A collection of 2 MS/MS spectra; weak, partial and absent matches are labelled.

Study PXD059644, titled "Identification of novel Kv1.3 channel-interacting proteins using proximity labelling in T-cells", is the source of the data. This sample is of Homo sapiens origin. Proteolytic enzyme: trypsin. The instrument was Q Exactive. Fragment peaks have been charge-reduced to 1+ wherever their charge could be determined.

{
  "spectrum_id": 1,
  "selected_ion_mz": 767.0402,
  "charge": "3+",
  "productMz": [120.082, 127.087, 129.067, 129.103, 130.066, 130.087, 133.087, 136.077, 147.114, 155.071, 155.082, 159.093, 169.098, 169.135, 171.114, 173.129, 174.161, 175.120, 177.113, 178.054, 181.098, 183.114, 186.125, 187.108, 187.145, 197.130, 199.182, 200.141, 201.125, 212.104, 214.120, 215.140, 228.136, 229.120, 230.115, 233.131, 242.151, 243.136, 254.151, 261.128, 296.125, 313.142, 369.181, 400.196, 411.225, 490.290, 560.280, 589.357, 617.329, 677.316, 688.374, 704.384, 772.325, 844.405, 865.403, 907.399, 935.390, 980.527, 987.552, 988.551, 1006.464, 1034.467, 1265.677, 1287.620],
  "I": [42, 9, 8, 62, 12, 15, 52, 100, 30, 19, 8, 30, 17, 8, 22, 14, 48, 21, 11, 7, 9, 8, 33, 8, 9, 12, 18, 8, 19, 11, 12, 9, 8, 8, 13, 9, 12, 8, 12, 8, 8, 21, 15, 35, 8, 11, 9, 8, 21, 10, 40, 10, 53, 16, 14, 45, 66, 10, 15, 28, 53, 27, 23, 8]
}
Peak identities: 147.114 y1; 490.290 y4; 589.357 y5; 704.384 y6; 980.527 y8; 1265.677 y11; 400.196 b3; 772.325 b7; 935.390 b8; 1034.467 b9; 129.103 y1-H2O; 130.087 y1-NH3; 130.066 y2-NH3(2+); 907.399 a8; 1006.464 a9; 677.316 internal PTSYID; 136.077 imm Y
Peptide matches:
- RQN(deam)GEEGYVPTSYIDVTLEK [0.85]

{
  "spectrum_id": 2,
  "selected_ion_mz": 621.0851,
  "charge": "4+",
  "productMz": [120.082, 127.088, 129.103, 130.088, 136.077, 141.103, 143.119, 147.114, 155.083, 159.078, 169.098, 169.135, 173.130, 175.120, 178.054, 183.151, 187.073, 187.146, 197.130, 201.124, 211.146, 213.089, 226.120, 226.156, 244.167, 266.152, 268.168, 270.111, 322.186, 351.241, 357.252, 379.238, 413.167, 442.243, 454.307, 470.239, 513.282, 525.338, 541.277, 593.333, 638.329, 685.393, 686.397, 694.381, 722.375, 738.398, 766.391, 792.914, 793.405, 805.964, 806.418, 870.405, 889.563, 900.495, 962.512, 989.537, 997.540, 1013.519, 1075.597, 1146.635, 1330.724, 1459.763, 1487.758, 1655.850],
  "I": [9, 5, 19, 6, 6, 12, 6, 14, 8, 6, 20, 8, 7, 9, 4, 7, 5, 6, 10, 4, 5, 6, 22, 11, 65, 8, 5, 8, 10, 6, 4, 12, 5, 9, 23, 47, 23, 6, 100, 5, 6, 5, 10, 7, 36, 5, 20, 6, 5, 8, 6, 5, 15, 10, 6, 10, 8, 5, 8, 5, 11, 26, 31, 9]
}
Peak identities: 147.114 y1; 244.167 y2; 357.252 y3; 454.307 y4; 525.338 y5; 889.563 y9; 470.239 b4; 541.277 b5; 638.329 b6; 766.391 b7; 962.512 b9; 1075.597 b10; 1146.635 b11; 129.103 y1-H2O; 130.088 y1-NH3; 226.156 y2-H2O; 442.243 a4; 513.282 a5; 738.398 a7; 141.103 internal AP-CO; 169.098 internal AP; 169.135 internal PV-CO; 183.151 internal PL-CO; 197.130 internal PV; 211.146 internal PL; 226.120 internal PQ; 266.152 internal PAP; 268.168 internal PAV; 379.238 internal PAPL
Peptide matches:
- RSPEAPQPVIAM(cam)EEPAVPAPLPK [0.45]
- RSPEAPQPVIAMEE(cam)PAVPAPLPK [0.15]
- RSPEAPQPVIAME(cam)EPAVPAPLPK [0.15]
Positional isomers that this scan does not fully resolve.